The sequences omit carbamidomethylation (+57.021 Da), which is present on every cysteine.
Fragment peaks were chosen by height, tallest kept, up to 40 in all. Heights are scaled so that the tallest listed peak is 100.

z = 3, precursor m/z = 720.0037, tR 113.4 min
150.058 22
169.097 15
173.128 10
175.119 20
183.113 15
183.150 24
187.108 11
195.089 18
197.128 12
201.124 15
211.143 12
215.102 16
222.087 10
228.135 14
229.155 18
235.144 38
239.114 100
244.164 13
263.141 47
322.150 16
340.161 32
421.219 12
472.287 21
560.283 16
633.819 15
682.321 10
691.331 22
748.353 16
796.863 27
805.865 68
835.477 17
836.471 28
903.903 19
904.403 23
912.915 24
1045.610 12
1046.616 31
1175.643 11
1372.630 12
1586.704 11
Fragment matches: 150.058 (y1), 263.141 (y2), 239.114 (b2), 340.161 (b3), 560.283 (b12++), 633.819 (b13++), 691.331 (b14++), 748.353 (b15++), 805.865 (b16++), 912.915 (b18++), 322.150 (b3-H2O), 421.219 (b4-H2O), 682.321 (b14-H2O++), 796.863 (b16-H2O++), 903.903 (b18-H2O++), 904.403 (b18-NH3++), 173.128 (int TV-CO), 183.113 (int TV-H2O), 187.108 (int DV-CO), 195.089 (int HG), 201.124 (int TV), 215.102 (int DV), 228.135 (int GVA)
Top candidate: THTVTSGVAHGAFDNDVDALM
Confidence in the match: 99%
Calculated mass: 2156.9797 Da; Precursor mass error: +4.4 ppm; Explained intensity: 65%; Cleavages seen: 10 of 20; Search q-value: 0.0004; Source protein: Propionyl-CoA carboxylase beta chain, mitochondrial (pccb-1, Q20676); Species: Caenorhabditis elegans; Precursor neutral mass: 2156.989 Da; Cleavage: one end was not made by the enzyme

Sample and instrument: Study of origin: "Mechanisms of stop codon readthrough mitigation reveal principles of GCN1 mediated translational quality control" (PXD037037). Species listed for the study: Caenorhabditis elegans and Homo sapiens. Protein digestion was performed with trypsin. Precursors were fragmented using HCD; instrument: Q Exactive HF.